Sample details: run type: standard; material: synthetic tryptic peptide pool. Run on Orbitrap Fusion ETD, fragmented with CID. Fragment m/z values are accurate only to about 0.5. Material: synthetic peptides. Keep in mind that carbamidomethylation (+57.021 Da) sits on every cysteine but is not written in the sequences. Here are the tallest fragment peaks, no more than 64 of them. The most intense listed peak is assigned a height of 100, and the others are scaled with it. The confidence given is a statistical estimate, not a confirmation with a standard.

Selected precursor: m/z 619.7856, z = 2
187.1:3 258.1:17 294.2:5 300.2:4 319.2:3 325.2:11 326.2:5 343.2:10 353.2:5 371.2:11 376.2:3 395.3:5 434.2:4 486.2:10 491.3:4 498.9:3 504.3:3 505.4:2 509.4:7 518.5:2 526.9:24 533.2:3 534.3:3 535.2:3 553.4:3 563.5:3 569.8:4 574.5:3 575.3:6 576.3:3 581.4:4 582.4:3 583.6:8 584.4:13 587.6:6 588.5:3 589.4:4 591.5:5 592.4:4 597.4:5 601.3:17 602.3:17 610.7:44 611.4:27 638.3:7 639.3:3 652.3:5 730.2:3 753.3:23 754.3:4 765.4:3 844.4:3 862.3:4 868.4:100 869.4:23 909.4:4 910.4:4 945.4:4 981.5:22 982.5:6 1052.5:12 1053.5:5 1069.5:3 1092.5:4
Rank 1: ADALDDENTFK - 0.99
Molecular formula: C52H79N13O22
Theoretical neutral mass: 1237.5463 Da
Share of listed intensity explained: 68%
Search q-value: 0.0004
Specificity: one end was not made by the enzyme
Fragment assignments:
187.1 3 b2
258.1 17 b3
294.2 5 y2
300.2 4 ?
319.2 3 ?
325.2 11 ?
326.2 5 ?
343.2 10 a4
353.2 5 b4-H2O
371.2 11 b4
376.2 3 ?
395.3 5 y3
434.2 4 ?
486.2 10 b5
491.3 4 ?
498.9 3 ?
504.3 3 ?
505.4 2 ?
509.4 7 y4
518.5 2 ?
526.9 24 y9(2+)
533.2 3 ?
534.3 3 ?
535.2 3 ?
553.4 3 ?
563.5 3 ?
569.8 4 ?
574.5 3 ?
575.3 6 ?
576.3 3 ?
581.4 4 ?
582.4 3 ?
583.6 8 ?
584.4 13 y10(2+)
587.6 6 ?
588.5 3 ?
589.4 4 ?
591.5 5 ?
592.4 4 ?
597.4 5 ?
601.3 17 b6
602.3 17 ?
610.7 44 precursor-H2O(2+)
611.4 27 ?
638.3 7 y5
639.3 3 y5+i
652.3 5 ?
730.2 3 b7
753.3 23 y6
754.3 4 y6+i
765.4 3 ?
844.4 3 b8
862.3 4 ?
868.4 100 y7
869.4 23 y7+i
909.4 4 ?
910.4 4 ?
945.4 4 b9
981.5 22 y8
982.5 6 y8+i
1052.5 12 y9
1053.5 5 y9+i
1069.5 3 ?
1092.5 4 b10